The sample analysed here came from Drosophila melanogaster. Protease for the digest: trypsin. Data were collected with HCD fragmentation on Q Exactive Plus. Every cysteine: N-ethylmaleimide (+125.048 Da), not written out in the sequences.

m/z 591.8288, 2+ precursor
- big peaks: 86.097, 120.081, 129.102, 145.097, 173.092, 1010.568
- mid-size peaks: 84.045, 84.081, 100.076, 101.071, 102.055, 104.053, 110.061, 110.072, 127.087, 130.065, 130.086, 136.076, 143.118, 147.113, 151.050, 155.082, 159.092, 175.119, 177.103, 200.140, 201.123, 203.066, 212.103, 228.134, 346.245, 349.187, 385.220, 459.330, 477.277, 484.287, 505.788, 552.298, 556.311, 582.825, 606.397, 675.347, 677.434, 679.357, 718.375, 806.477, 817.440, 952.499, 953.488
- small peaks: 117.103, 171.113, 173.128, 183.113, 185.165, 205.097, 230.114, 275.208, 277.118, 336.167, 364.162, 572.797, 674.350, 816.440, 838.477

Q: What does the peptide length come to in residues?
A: Its length is 11 residues.

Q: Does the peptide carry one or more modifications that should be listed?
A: Negative.

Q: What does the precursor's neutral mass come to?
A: The expression (m/z − 1.00728) × 2 evaluates to 1181.643 Da.

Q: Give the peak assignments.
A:
- y1, 147.113
- y2, 275.208
- y3, 346.245
- y4, 459.330
- y5, 606.397
- y6, 677.434
- y7, 806.477
- y8 2+, 477.277
- y9, 1010.568
- y9 2+, 505.788
- y10 2+, 556.311
- b2, 173.092
- b3, 230.114
- y1-H2O, 129.102
- y1-NH3, 130.086
- b2-H2O, 155.082
- b3-H2O, 212.103
- a2, 145.097
- prec-H2O 2+, 582.825
- int(GF-CO), 177.103
- int(AK), 200.140
- int(GF), 205.097
- int(FE), 277.118
- immonium E-H2O, 84.045
- immonium K-NH3, 84.081
- immonium L/I, 86.097
- immonium E, 102.055
- immonium F, 120.081

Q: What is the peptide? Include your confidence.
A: ATGFEAFLAKK
Confidence: 0.99
Runners-up: none

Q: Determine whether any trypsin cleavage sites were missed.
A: Cleavage was missed after K10, for a total of 1.